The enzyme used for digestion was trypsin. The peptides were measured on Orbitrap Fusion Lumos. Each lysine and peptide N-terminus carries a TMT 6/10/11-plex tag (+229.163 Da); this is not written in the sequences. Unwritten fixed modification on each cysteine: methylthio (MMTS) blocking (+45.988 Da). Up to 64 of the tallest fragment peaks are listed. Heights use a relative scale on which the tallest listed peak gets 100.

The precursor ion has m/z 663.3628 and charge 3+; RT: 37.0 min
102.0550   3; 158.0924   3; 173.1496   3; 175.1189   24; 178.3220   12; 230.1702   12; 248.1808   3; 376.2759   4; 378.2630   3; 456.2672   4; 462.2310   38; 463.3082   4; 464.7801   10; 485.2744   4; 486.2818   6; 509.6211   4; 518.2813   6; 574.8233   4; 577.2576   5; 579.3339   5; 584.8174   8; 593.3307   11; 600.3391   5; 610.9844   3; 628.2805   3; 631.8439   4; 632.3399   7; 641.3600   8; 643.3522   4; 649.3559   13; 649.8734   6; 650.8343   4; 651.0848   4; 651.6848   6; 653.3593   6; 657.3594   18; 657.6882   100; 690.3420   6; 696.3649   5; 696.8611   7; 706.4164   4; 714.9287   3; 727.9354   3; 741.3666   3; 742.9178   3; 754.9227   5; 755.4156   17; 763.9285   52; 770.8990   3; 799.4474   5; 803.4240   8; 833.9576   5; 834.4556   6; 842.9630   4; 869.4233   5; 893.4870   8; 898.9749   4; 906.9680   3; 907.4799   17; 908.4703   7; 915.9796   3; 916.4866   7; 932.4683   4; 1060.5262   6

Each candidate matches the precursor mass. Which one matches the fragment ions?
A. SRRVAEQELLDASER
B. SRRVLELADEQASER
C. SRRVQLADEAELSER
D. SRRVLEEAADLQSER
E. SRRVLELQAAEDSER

A

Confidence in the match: 99%
Interpreted peaks:
  102.06 Imm-E
  158.09 y1-NH3
  175.12 y1
  230.17 tag ion
  456.27 b6-NH3^2+
  462.23 y4
  464.78 b6^2+
  577.26 y5
  584.82 b8-NH3^2+
  593.33 b8^2+
  641.36 b9-NH3^2+
  649.87 b9^2+
  657.36 prec-H2O^3+
  657.69 prec-NH3^3+
  690.34 y6
  706.42 b10^2+
  754.92 b11-H2O^2+
  755.42 b11-NH3^2+
  763.93 b11^2+
  799.45 b12^2+
  803.42 y7
  833.96 b13-H2O^2+
  834.46 b13-NH3^2+
  842.96 b13^2+
  898.97 b14-NH3^2+
  907.48 b14^2+
  932.47 y8
  1060.53 y9